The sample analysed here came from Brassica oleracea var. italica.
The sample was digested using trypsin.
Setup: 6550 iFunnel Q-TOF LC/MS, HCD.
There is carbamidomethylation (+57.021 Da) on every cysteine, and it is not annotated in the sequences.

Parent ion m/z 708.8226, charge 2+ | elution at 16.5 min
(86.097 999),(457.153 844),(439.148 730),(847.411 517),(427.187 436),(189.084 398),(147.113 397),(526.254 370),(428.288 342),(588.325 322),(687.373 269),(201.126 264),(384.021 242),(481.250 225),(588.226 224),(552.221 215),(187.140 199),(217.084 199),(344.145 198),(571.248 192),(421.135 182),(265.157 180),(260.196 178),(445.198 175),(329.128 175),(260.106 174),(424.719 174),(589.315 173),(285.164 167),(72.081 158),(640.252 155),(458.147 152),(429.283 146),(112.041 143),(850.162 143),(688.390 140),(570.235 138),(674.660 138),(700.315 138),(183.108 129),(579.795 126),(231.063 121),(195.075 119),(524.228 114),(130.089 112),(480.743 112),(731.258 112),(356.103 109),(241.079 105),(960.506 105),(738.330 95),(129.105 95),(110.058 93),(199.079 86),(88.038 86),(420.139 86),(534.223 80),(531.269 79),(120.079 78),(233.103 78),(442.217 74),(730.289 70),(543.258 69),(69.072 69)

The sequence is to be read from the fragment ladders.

The precursor's neutral mass is 1415.631 Da, given m/z 708.8226 and charge 2+.

We read the y series from the C-terminus, starting from water plus a proton (19.018):
y1 147.113: +128.095 = K
y2 260.196: +113.083 = L/I
y4 428.288: +168.092 = a gap that may be A + P (this step gives no order)
y5 588.325: +160.037 = C(+57.02)
y7 847.411: +259.086 = a gap that may be C(+57.02) + V, or M + Q (this step gives no order)
y8 960.506: +113.095 = L/I
MH+ exceeds the last y ion by 456.13, corresponding to a gap (residues unknown)

b ladder, starting at 1.007 for a proton, read from the N-terminus:
b? 112.041: +111.034 = a gap (residues unknown)
b? 241.079: +129.038 = E
b? 356.103: +115.024 = D
b? 457.153: +101.050 = T
b? 570.235: +113.082 = L/I

Putting the steps together: [gap 111.034]EDTL[gap 259.086]C[gap 168.092]LK. This is not a full sequence. Read L as L or I.

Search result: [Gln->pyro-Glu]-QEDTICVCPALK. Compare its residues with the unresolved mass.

The gap of 111.034 is [Gln->pyro-Glu]-Q, calculated 111.032.
The gap of 259.086 is C[Carbamidomethyl]V, calculated 259.099.
The gap of 168.092 is PA, calculated 168.090.
Its calculated mass is 1415.642 Da, and the precursor gives 1415.631.

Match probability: 99%
Fragment ions: 86.097 [immonium L/I], 457.153 [b4+], 439.148 [b4-H2O+], 847.411 [y7+], 147.113 [y1+], 428.288 [y4+], 588.325 [y5+], 687.373 [y6+], 552.221 [b5-H2O+], 260.196 [y2+], 329.128 [int CPA], 260.106 [int CV], 72.081 [immonium V], 112.041 [b1+], 570.235 [b5+], 700.315 [prec-NH3++], 579.795 [y10-H2O++], 130.089 [y1-NH3+], 480.743 [y8++], 356.103 [b3+], 241.079 [b2+], 960.506 [y8+], 88.038 [immonium D], 531.269 [y9++]